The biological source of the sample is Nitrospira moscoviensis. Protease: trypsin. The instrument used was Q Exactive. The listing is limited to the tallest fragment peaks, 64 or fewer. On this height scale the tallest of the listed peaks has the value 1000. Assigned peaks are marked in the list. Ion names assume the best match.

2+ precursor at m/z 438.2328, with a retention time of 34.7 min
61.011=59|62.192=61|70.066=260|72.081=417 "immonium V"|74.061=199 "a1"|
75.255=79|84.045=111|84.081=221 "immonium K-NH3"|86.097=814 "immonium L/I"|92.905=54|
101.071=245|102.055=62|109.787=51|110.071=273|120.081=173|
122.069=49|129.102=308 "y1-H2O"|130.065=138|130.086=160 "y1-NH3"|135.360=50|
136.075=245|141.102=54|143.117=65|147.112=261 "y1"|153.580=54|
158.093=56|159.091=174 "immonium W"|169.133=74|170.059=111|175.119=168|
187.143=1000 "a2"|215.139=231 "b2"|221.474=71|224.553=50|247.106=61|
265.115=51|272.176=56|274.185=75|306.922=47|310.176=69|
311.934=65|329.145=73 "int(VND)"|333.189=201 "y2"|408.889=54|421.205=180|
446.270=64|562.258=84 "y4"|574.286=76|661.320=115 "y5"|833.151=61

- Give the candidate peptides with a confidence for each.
  TLVNDWK (near certain, 98%)

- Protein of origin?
  Putative Oligoendopeptidase F (NITMOv2_3603, A0A0K2GGB6), residues 243 to 249.